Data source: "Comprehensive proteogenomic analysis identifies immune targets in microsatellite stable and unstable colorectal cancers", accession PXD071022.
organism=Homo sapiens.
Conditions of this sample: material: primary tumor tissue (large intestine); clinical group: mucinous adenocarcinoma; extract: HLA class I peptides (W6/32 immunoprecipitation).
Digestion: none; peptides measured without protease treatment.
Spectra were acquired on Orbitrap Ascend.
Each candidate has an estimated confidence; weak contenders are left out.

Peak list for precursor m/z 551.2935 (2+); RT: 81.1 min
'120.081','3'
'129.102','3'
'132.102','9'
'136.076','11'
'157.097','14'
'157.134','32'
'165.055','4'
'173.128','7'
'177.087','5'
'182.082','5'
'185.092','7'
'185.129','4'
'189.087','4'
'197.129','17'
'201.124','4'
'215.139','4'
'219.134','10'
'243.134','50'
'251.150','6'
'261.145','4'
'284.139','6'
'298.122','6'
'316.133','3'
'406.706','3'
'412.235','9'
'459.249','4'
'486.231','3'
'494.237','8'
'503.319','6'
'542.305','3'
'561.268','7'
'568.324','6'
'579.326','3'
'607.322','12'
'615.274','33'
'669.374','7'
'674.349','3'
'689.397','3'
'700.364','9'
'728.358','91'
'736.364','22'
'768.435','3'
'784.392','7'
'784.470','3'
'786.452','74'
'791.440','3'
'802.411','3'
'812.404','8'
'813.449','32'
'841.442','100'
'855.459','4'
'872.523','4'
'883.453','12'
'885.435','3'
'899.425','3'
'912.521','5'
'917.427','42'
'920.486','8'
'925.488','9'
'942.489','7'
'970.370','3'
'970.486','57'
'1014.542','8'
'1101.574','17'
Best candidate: SPMPWKGVTV, 99%
Molecular formula: C51H80N12O13S | Calculated mass: 1100.5689 Da | Precursor error: +3.3 ppm | Share of listed intensity explained: 20% | Bonds covered: 6 of 9 | Source protein: Kelch-like protein 7 (KLHL7, Q8IXQ5) | Species: Homo sapiens
Assigned peaks:
  219.134 y2+
  503.319 y5+
  689.397 y6+
  786.452 y7+
  459.249 y8++
  1014.542 y9+
  185.092 b2+
  316.133 b3+
  883.453 b8+
  201.124 y2-H2O+
  768.435 y7-H2O+
  298.122 b3-H2O+
  157.097 a2+
  855.459 a8+
  1101.574 precursor+